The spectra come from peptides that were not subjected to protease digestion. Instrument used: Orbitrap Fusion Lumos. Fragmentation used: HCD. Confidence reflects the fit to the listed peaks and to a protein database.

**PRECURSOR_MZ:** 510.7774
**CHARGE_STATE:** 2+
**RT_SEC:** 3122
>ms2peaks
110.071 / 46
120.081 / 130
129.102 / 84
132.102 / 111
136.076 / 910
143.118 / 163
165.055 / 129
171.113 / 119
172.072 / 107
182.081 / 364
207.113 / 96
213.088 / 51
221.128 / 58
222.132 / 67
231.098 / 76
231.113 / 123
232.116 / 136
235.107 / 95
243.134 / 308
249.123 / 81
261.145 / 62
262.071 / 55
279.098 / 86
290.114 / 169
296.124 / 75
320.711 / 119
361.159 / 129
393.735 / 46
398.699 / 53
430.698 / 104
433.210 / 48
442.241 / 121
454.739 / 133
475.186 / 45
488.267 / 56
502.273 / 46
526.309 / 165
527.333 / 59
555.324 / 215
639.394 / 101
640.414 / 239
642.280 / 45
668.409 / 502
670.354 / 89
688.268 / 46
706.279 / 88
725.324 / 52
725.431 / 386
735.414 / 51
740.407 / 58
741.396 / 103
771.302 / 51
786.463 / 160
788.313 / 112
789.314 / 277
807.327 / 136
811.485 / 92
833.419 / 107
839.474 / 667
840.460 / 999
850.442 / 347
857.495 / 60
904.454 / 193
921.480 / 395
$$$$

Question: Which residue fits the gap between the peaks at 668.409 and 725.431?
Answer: With a residue mass of 57.021, glycine (G) matches the gap of 57.022.

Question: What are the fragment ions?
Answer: 182.081 -> y1+ +Y, 296.124 -> y2+ +N, 735.414 -> y6+, 850.442 -> y7+ +D, 921.480 -> y8+ +A, 171.113 -> b2+ +VA, 442.241 -> b4+ +DR, 555.324 -> b5+ +L, 668.409 -> b6+ +I, 725.431 -> b7+ +G, 839.474 -> b8+ +N, 279.098 -> y2-NH3+, 833.419 -> y7-NH3+, 904.454 -> y8-NH3+, 143.118 -> a2+, 527.333 -> a5+, 640.414 -> a6+, 172.072 -> int. GN, 136.076 -> immonium Y

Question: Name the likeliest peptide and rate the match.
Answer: VADRLIGNY 99%

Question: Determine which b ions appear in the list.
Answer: b2, b4, b5, b6, b7 and b8.